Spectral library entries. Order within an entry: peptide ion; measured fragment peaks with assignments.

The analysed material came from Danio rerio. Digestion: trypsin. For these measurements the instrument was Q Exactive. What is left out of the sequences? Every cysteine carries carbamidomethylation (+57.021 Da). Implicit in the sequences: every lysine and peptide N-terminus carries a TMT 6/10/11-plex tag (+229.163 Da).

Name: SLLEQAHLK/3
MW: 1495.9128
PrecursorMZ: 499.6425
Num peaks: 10
110.072 999 Imm-H
163.181 116
230.171 195 whole tag
317.202 113 b1
376.275 627 y1
430.288 399 b2
489.360 672 y2
543.372 417 b3
672.416 457 b4
800.468 131 b5
Confidence: 99%

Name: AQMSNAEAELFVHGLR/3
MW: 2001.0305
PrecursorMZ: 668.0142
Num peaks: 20
104.054 222 Imm-M
110.072 552 Imm-H
175.119 175 y1
201.087 187 internal-AE
230.170 596 whole tag
239.095 193
301.207 260 b1
359.029 277
360.028 559
416.712 224
429.267 922 b2
482.284 302 y4
560.309 305 b3
581.357 472 y5
647.337 256 b4
728.420 319 y6
761.384 999 b5
832.417 216 b6
841.508 195 y7
1012.576 191
Confidence: 99%